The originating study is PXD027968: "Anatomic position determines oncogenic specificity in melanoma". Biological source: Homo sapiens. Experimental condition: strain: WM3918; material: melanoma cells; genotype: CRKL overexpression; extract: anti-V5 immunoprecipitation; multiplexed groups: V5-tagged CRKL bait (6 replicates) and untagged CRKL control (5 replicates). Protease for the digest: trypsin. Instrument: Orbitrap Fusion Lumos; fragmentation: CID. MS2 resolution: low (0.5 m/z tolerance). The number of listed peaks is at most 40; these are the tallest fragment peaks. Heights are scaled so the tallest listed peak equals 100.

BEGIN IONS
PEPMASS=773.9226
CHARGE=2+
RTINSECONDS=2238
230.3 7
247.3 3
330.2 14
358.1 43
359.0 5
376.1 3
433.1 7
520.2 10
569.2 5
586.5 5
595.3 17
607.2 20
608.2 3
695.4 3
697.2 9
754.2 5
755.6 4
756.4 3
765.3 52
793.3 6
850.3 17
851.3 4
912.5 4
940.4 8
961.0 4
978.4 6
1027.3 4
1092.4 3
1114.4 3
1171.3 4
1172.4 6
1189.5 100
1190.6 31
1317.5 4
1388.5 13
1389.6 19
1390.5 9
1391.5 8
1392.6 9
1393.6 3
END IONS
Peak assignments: y9+ = 1189.5, precursor-H2O++ = 765.3, b1+ = 358.1, y9+ isotope = 1190.6, y4+ = 607.2, y9++ = 595.3, y6+ = 850.3, a1+ = 330.2, y3+ = 520.2, b4+ = 697.2, b6+ = 940.4, y2+ = 433.1, y5+ = 793.3, y9-NH3+ = 1172.4, y7+ = 978.4, b5+ = 754.2, b1+ isotope = 359.0, b3+ = 569.2, b9+ = 1171.3, b7+ = 1027.3, y6+ isotope = 851.3, y8+ = 1092.4, b8+ = 1114.4, y4+ isotope = 608.2, y1+ = 376.1
Proposed sequence: [+229.1629]-QPNQGWSSGK[+229.1629], near certain
Modifications: a TMT 6/10/11-plex tag on the N-terminus and a TMT 6/10/11-plex tag on K10
Monoisotopic mass: 1545.8305 Da
Share of listed intensity explained: 80%
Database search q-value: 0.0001
From protein: Trinucleotide repeat-containing gene 6B protein (TNRC6B, Q9UPQ9)
Species: Homo sapiens